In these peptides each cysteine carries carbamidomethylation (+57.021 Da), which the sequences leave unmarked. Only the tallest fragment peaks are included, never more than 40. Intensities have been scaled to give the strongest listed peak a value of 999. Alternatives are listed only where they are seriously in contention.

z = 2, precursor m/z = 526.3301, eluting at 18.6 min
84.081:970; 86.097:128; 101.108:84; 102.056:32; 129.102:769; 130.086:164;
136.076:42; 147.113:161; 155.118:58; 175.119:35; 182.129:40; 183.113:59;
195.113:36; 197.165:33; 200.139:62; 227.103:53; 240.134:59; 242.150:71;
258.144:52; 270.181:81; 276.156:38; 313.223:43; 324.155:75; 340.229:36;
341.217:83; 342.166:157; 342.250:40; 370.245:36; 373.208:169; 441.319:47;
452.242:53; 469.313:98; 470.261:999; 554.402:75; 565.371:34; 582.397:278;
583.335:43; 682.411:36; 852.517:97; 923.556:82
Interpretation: KAGLVIPPEK
Reliability: 99%
Elemental formula: C49H86N12O13 | Monoisotopic mass: 1050.6437 Da | Precursor mass error: +1.8 ppm | Taxon: Homo sapiens | Neutral mass: 1050.646 Da
Matched peaks: 84.081 (imm K-NH3); 86.097 (imm L/I); 101.108 (a1+); 102.056 (imm E); 129.102 (y1-H2O+); 130.086 (y1-NH3+); 147.113 (y1+); 182.129 (b2-H2O+); 183.113 (b2-NH3+); 195.113 (int PP); 200.139 (b2+); 227.103 (int PE); 240.134 (b3-NH3+); 242.150 (int AGL); 258.144 (y2-H2O+); 270.181 (int GLV); 276.156 (y2+); 324.155 (int PPE); 340.229 (b7++); 341.217 (int AGLV); 342.250 (a4+); 370.245 (b4+); 373.208 (y3+); 441.319 (a5+); 469.313 (b5+); 470.261 (y4+); 554.402 (a6+); 565.371 (b6-NH3+); 582.397 (b6+); 682.411 (y6+); 852.517 (y8+); 923.556 (y9+)

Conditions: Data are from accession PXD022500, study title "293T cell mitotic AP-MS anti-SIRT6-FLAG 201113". Biological source: Homo sapiens. The proteins had been digested by trypsin. Note that the data were acquired on Q Exactive HF with HCD fragmentation.